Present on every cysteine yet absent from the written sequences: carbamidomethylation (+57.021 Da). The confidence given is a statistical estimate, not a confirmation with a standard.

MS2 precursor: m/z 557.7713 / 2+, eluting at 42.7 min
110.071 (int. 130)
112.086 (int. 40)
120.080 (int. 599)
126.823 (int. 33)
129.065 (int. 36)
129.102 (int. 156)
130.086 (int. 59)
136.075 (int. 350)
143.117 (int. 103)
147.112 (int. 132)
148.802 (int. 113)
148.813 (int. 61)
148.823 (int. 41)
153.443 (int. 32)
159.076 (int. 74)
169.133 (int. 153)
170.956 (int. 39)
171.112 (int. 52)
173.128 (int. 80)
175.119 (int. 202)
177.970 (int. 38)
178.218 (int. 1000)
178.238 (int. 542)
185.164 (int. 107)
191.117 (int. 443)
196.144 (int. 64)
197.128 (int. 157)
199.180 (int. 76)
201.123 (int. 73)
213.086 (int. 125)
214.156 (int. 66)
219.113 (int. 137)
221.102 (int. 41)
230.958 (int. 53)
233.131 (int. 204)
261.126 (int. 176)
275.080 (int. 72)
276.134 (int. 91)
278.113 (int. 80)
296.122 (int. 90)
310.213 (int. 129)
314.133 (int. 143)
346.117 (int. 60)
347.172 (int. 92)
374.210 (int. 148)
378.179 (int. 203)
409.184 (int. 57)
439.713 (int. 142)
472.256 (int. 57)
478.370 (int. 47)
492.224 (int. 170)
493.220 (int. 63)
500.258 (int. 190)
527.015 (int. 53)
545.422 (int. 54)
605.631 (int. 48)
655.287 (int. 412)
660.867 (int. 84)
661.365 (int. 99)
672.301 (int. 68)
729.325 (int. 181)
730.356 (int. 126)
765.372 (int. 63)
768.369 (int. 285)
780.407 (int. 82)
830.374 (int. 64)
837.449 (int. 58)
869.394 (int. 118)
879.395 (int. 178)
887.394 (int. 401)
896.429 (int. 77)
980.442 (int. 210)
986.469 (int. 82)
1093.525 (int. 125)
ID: AFQIYNCAK
Confidence: firm
Close rivals: none found
Modifications: only the fixed ones; Chemical formula: C50H75N13O14S; Explained intensity: 31%; Bonds covered: 6 of 8
Interpreted peaks:
* 120.08 = imm(F)
* 129.10 = y1-H2O
* 130.09 = y1-NH3
* 136.08 = imm(Y)
* 147.11 = y1
* 191.12 = a2
* 201.12 = y2-NH3
* 219.11 = b2
* 346.12 = int NCA
* 347.17 = b3
* 378.18 = y3
* 492.22 = y4
* 655.29 = y5
* 768.37 = y6
* 896.43 = y7

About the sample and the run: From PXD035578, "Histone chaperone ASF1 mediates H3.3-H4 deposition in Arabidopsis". organism=Arabidopsis thaliana. Sample conditions: strain: Col-0; method: IP-MS, 140 min gradient, Orbitrap. The proteins were cleaved with trypsin. Fragmentation by HCD.